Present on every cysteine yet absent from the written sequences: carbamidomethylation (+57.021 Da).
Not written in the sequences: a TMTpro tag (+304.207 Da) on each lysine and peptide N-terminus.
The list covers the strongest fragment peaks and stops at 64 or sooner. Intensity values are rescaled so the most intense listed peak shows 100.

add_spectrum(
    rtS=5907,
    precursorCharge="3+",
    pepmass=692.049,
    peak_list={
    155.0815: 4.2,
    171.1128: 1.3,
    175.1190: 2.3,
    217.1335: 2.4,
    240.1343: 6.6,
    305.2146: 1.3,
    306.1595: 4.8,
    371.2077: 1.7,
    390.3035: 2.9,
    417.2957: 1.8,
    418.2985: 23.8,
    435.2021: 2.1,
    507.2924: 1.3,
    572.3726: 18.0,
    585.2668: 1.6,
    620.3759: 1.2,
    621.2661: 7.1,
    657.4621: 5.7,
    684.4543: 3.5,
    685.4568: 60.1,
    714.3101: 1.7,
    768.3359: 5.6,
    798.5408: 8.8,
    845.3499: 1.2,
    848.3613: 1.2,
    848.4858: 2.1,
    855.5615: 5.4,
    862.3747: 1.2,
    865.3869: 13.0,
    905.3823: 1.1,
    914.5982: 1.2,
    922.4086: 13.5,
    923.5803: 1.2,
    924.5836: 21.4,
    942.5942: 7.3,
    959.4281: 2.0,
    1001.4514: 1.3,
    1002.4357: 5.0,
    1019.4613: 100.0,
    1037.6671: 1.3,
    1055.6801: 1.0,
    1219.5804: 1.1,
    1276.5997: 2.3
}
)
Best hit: LPGLIGSIPGPFGEEMR
P(correct): 99%
PTMs: only the fixed ones
Explained intensity: 92%
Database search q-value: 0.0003
Protein: Acid ceramidase (Asah1, Q6P7S1)
Residues: 100-116
Species: Rattus norvegicus
Measured neutral mass: 2073.125 Da
Order not fixed by the main ion series: P2-G3, G13-E14
Assigned peaks:
155.0815: int PG
171.1128: int GL
175.1190: y1
305.2146: cleaved tag
306.1595: y2
390.3035: a1
418.2985: b1
435.2021: y3
572.3726: b3
585.2668: int PGPFGE
621.2661: y5
657.4621: a4
685.4568: b4
768.3359: y6
798.5408: b5
848.3613: y7-NH3
855.5615: b6
865.3869: y7
905.3823: y8-NH3
914.5982: a7
922.4086: y8
924.5836: b7-H2O
942.5942: b7
1001.4514: y9-H2O
1002.4357: y9-NH3
1019.4613: y9
1037.6671: b8-H2O
1055.6801: b8
1219.5804: y11
1276.5997: y12

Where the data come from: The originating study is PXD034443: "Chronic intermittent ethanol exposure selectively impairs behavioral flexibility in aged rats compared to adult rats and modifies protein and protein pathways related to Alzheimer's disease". The analysed material came from Rattus norvegicus. Protein digestion was performed with trypsin. The instrument was Q Exactive HF.